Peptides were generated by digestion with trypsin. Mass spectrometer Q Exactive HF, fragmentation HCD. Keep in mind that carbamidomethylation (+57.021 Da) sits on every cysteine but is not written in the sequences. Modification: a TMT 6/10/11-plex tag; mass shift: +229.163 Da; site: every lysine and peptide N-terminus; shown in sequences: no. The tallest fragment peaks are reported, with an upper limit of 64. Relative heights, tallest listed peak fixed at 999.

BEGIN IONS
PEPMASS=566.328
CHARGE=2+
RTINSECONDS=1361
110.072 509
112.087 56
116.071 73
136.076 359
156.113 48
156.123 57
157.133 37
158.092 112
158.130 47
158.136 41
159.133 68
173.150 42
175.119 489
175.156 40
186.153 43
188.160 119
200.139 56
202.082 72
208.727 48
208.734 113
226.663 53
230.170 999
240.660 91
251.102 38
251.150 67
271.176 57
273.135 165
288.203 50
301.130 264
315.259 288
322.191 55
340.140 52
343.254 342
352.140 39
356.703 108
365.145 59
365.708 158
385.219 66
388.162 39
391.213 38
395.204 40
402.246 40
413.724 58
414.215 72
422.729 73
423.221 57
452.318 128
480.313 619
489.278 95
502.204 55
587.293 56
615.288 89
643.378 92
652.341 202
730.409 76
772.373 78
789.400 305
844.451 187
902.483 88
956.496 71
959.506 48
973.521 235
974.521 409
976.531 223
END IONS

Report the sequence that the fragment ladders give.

At charge 2+, a precursor m/z of 566.328 gives a neutral mass of 1130.641 Da.

The y ladder begins at 19.018 (water plus a proton) and is read from the C-terminus:
y1 175.119: +156.101 = R
y2 288.203: +113.084 = L/I
y3 402.246: +114.043 = N
y4 489.278: +87.032 = S
y5 652.341: +163.063 = Y
y6 789.400: +137.059 = H
How far from the last y ion to MH+? 342.25 = L/I with the terminal +229.16

b ladder as read from the N-terminus, with a proton (1.007) as the base:
b1 343.254: +342.247 = L/I with the terminal +229.16
b2 480.313: +137.059 = H
b3 643.378: +163.065 = Y
b4 730.409: +87.031 = S
b5 844.451: +114.042 = N
MH+ less water exceeds the last b ion by 269.19, corresponding to a gap, perhaps L/I + R

The peptide comes out as LHYSNIR, calculated mass 1130.640 Da. The ladders do not distinguish L from I.

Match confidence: 0.99
Assigned peaks: y1 (175.119), y2 (288.203), y3 (402.246), y4 (489.278), y5 (652.341), y6 (789.400), y6++ (395.204), b1 (343.254), b2 (480.313), b3 (643.378), b4 (730.409), b4++ (365.708), b5 (844.451), b5++ (422.729), y1-NH3 (158.092), y2-NH3 (271.176), y3-NH3 (385.219), y6-NH3 (772.373), b4-H2O++ (356.703), b5-H2O++ (413.724), b5-NH3++ (414.215), a1 (315.259), a2 (452.318), int(SN) (202.082), int(YS) (251.102), int(HY-CO) (273.135), int(HY) (301.130), int(YSN) (365.145), int(HYS) (388.162), int(HYSN) (502.204), immonium H (110.072), immonium R-NH3 (112.087), immonium Y (136.076), whole tag (230.170)